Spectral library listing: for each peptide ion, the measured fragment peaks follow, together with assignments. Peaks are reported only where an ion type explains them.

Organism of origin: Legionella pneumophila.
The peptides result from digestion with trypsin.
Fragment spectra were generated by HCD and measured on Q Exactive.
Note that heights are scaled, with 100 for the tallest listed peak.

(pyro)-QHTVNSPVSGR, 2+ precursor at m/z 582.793
<pre>
m/z 110.07: 9 (imm H)
m/z 175.12: 16 (y1)
m/z 221.10: 27 (a2)
m/z 232.14: 7 (y2)
m/z 249.10: 58 (b2)
m/z 319.17: 13 (y3)
m/z 332.14: 23 (b3-H2O)
m/z 350.15: 66 (b3)
m/z 421.22: 14 (a4)
m/z 431.20: 22 (b4-H2O)
m/z 449.21: 12 (b4)
m/z 515.29: 43 (y5)
m/z 545.25: 10 (b5-H2O)
m/z 563.26: 10 (b5)
m/z 573.79: 17 (prec-H2O++)
m/z 602.33: 43 (y6)
m/z 632.28: 7 (b6-H2O)
m/z 650.29: 6 (b6)
m/z 699.34: 11 (y7-NH3)
m/z 716.37: 100 (y7)
m/z 815.44: 30 (y8)
m/z 916.49: 35 (y9)
</pre>
Chance of being right: 0.99